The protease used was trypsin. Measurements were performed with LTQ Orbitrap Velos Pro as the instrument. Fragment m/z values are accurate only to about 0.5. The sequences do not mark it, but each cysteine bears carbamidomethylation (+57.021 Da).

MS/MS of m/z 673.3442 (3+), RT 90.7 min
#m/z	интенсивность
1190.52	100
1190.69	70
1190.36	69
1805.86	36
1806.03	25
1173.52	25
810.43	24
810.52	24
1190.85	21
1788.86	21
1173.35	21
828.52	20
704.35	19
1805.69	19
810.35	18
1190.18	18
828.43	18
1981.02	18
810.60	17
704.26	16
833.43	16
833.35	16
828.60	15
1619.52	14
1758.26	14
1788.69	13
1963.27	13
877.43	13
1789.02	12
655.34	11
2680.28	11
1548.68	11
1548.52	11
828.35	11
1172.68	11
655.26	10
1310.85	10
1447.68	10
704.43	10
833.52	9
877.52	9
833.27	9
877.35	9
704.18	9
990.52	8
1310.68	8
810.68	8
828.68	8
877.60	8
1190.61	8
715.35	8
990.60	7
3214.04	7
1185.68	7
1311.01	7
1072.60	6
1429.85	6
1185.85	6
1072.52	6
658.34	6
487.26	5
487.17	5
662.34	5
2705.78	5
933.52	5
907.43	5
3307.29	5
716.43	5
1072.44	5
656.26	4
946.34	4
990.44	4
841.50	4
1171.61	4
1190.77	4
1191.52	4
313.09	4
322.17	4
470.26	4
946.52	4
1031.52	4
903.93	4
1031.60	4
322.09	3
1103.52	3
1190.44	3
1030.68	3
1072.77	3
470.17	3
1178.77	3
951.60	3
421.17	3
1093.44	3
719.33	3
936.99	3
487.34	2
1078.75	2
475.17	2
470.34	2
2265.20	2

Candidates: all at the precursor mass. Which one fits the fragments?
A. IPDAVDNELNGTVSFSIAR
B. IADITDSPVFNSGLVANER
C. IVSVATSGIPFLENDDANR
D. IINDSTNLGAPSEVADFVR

IVSVATSGIPFLENDDANR (C). Matched fragment ions of the b and y series: 1 for A, 2 for B, 18 for C and 1 for D.

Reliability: confident
Peak identities:
- y4, 475.17
- y6 +ND, 704.35
- y7 +E, 833.43
- y8 +L, 946.34
- y9 +F, 1093.44
- y10 +P, 1190.52
- y13 +SGI, 1447.68
- y14 +T, 1548.68
- y15 +A, 1619.52
- y15++, 810.35
- y17 +SV, 1805.86
- y17++, 903.93
- b5, 470.26
- b7 +TS, 658.34
- b9 +GI, 828.52
- b11 +PF, 1072.60
- b12 +L, 1185.68
- y10-NH3, 1173.52
- y17-NH3, 1788.86
- b10-H2O, 907.43